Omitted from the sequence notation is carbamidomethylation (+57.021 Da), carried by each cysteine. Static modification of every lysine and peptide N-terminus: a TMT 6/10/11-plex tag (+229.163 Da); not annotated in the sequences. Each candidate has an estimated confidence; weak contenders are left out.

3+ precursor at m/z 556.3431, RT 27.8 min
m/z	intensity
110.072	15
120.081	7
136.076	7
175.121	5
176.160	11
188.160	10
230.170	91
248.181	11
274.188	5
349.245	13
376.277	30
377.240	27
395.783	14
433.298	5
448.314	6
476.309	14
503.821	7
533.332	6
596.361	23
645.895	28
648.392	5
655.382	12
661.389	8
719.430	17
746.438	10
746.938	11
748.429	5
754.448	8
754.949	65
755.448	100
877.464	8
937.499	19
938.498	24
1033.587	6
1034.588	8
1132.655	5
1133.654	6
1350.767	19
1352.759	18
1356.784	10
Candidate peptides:
1. FVGQSEGKK | confident
Monoisotopic mass: 1666.0022 Da | Matched intensity: 41% | Bond coverage: 7 of 8 | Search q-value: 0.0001
Peak labels:
m/z 376.277: y1
m/z 395.783: y3^2
m/z 503.821: y5^2
m/z 596.361: y7^2
m/z 645.895: y8^2
m/z 377.240: b1
m/z 476.309: b2
m/z 533.332: b3
m/z 661.389: b4
m/z 748.429: b5
m/z 877.464: b6
m/z 349.245: a1
m/z 448.314: a2
m/z 120.081: F immonium
m/z 230.170: whole tag

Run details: The sample was sourced from Homo sapiens. Recorded for this sample: strain: A549; material: cells; time: 3 days after transfection; medium: DMEM with 10% fetal calf serum; mixed conditions: siControl and siKMT9alpha knock-down, 4 replicates each. The proteins were cleaved with trypsin. Instrument and fragmentation method: Q Exactive, HCD.